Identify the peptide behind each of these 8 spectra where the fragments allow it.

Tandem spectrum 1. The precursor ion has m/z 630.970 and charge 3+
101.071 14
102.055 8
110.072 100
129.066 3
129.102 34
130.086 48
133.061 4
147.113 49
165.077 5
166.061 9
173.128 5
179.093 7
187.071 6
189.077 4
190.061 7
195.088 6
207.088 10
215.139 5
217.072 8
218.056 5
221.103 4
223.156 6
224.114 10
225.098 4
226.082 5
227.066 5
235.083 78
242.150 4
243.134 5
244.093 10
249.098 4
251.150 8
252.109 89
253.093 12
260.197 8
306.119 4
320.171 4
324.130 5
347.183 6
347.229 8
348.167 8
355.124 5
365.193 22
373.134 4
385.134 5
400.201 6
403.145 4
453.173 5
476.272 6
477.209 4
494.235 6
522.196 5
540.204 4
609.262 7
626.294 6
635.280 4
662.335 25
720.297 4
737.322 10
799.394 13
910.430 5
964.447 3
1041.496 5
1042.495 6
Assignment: NHLQ[Deamidated]DQLNQHGEESIK
Match probability: 0.99
Annotation:
147.113	y1
260.197	y2
347.229	y3
476.272	y4
662.335	y6
799.394	y7
400.201	y7(2+)
1041.496	y9
252.109	b2
365.193	b3
494.235	b4
609.262	b5
737.322	b6
964.447	b8
129.102	y1-H2O
130.086	y1-NH3
910.430	y8-NH3
235.083	b2-NH3
347.183	b3-H2O
348.167	b3-NH3
477.209	b4-NH3
720.297	b6-NH3
635.280	b11-NH3(2+)
224.114	a2
187.071	int GE
195.088	int HG
215.139	int LQ[Deamidated]-CO
223.156	int HL-CO
242.150	int QL
243.134	int LQ[Deamidated]
244.093	int DQ
251.150	int HL
306.119	int HGE-H2O
324.130	int HGE
373.134	int Q[Deamidated]DQ
403.145	int GEES
453.173	int HGEE
101.071	imm. Q
102.055	imm. E
110.072	imm. H

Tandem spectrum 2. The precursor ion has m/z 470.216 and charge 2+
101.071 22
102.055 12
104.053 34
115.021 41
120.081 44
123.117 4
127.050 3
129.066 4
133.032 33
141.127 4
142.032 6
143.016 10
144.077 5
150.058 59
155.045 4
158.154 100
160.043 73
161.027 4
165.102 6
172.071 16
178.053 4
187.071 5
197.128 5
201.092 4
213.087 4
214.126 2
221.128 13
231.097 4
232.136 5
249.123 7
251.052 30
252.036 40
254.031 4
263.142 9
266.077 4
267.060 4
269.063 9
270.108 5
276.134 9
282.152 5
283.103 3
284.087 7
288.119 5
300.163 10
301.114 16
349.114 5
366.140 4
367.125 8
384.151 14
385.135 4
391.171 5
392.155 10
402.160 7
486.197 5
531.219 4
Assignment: NGETFQLM
Match probability: 0.98
Annotation:
150.058	y1
263.142	y2
172.071	b2
301.114	b3
402.160	b4
155.045	b2-NH3
283.103	b3-H2O
284.087	b3-NH3
384.151	b4-H2O
385.135	b4-NH3
531.219	b5-H2O
144.077	a2
270.108	int GET-H2O
288.119	int GET
101.071	imm. Q
102.055	imm. E
104.053	imm. M
120.081	imm. F

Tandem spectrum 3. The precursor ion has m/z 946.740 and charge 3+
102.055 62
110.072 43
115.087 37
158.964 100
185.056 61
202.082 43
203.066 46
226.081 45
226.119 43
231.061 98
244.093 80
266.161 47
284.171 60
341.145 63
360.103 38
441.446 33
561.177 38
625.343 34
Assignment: DDENSPQDQEALEEGDANQQNGGIHK
Match probability: 0.60
Annotation:
284.171	y2
625.343	y6
231.061	b2
360.103	b3
561.177	b5
266.161	y2-H2O
203.066	a2
244.093	int GDA
341.145	int PQD
102.055	imm. E
110.072	imm. H

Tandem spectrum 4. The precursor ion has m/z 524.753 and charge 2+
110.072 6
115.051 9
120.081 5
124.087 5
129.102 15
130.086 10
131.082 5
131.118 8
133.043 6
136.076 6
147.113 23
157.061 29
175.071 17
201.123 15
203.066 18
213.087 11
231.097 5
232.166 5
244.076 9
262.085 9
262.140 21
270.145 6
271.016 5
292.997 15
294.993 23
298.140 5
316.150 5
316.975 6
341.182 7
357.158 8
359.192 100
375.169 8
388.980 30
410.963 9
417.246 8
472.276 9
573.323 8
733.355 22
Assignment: SDIC[Carbamidomethyl]TLPDK
Match probability: 0.99
Annotation:
147.113	y1
262.140	y2
359.192	y3
472.276	y4
573.323	y5
733.355	y6
203.066	b2
316.150	b3
129.102	y1-H2O
130.086	y1-NH3
341.182	y3-H2O
298.140	b3-H2O
175.071	a2
213.087	int PD
244.076	int C[Carbamidomethyl]T-H2O
262.085	int C[Carbamidomethyl]T
357.158	int IC[Carbamidomethyl]T-H2O
375.169	int IC[Carbamidomethyl]T
133.043	imm. C(cam)

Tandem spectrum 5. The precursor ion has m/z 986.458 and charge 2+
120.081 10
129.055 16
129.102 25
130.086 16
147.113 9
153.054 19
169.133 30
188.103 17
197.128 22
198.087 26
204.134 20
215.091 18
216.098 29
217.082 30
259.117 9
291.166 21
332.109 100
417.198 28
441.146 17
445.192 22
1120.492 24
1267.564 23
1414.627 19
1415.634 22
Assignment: TDDIIFFHNVNVDESGK + a sodium ion in place of a proton (+21.982 Da) (site open)
Match probability: 0.90
Annotation:
147.113	y1
204.134	y2
291.166	y3
1120.492	y10
1267.564	y11
1414.627	y12
217.082	b2
332.109	b3
445.192	b4
129.102	y1-H2O
130.086	y1-NH3
417.198	a4
120.081	imm. F
1415.634	y12 13C

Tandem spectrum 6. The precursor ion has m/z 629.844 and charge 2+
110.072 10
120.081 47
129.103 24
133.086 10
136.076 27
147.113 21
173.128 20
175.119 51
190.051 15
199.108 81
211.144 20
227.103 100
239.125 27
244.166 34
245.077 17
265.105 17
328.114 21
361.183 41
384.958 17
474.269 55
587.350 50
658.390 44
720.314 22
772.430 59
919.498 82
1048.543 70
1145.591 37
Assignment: IPEFNAIIGQ[Deamidated]R
Match probability: 0.98
Annotation:
175.119	y1
361.183	y3
474.269	y4
587.350	y5
658.390	y6
772.430	y7
919.498	y8
1048.543	y9
1145.591	y10
211.144	b2
199.108	int PE-CO
227.103	int PE
120.081	imm. F

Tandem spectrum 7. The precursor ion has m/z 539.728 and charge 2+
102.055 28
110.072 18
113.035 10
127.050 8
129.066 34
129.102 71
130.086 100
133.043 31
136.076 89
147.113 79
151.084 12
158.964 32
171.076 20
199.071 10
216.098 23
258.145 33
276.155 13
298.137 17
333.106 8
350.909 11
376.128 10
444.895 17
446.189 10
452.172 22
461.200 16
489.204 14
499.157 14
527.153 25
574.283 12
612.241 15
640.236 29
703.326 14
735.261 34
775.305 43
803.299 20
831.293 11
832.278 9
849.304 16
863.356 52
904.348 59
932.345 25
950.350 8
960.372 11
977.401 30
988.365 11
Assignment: TNC[Carbamidomethyl]ELYEK with a sodium ion in place of a proton (+21.982 Da); the site is not settled
Match probability: 0.90
Annotation:
147.113	y1
276.155	y2
703.326	y5
863.356	y6
977.401	y7
489.204	y7(2+)
216.098	b2
376.128	b3
527.153	b4
640.236	b5
803.299	b6
932.345	b7
129.102	y1-H2O
130.086	y1-NH3
258.145	y2-H2O
960.372	y7-NH3
199.071	b2-NH3
499.157	a4
612.241	a5
775.305	a6
904.348	a7
102.055	imm. E
133.043	imm. C(cam)
136.076	imm. Y

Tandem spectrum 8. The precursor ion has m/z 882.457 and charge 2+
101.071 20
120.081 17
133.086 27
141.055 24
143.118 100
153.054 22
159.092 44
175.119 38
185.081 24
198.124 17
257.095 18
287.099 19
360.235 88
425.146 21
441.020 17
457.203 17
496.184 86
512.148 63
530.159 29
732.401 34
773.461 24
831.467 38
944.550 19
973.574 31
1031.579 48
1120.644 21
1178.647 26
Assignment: LNGDWFSIVVASDK[Carbamidomethyl]R
Match probability: 0.75
Annotation:
175.119	y1
360.235	y2
732.401	y6
831.467	y7
944.550	y8
1031.579	y9
1178.647	y10
287.099	int NGD
120.081	imm. F
159.092	imm. W

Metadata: Sample organism: Rattus norvegicus. Peptides were produced with trypsin as the protease.